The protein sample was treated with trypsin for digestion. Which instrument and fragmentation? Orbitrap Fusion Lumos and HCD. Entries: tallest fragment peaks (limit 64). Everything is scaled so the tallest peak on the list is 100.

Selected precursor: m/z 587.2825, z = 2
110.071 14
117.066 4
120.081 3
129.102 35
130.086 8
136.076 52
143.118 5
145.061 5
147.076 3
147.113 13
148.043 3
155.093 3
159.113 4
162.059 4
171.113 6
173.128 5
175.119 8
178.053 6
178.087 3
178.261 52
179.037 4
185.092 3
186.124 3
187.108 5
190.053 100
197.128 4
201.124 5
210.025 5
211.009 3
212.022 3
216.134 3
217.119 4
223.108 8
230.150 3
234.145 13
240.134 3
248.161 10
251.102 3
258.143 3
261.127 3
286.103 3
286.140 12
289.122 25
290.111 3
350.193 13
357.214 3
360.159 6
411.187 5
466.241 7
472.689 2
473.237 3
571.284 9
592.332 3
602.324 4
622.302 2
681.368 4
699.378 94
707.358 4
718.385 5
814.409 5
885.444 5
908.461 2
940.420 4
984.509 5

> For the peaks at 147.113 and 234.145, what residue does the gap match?
Spacing 87.032 -> serine (S), residue mass 87.032.

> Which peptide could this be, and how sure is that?
(ac)-M(ox)VADPPRDSK 99%

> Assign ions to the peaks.
| m/z | ion |
|---|---|
| 129.10 | y1-H2O |
| 130.09 | y1-NH3 |
| 143.12 | int. VA-CO |
| 147.11 | y1 |
| 162.06 | a1 |
| 171.11 | int. VA |
| 190.05 | b1 |
| 216.13 | y2-H2O |
| 217.12 | y2-NH3 |
| 234.15 | y2 |
| 261.13 | a2 |
| 286.14 | int. VAD |
| 289.12 | b2 |
| 350.19 | y6++ |
| 360.16 | b3 |
| 411.19 | b4-CH4SO |
| 466.24 | int. DPPR |
| 602.32 | y5 |
| 681.37 | y6-H2O |
| 699.38 | y6 |
| 814.41 | y7 |
| 885.44 | y8 |
| 940.42 | b8 |
| 984.51 | y9 |

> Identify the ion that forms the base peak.
mz=190.053; ion=b1; description=the first residue (M), charge 1+

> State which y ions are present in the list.
y1, y2, y5, y6, y7, y8 and y9.

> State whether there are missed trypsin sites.
1, C-terminal to R7.

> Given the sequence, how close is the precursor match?
The calculated m/z equals 587.2821; accordingly, the error equals +0.7 ppm.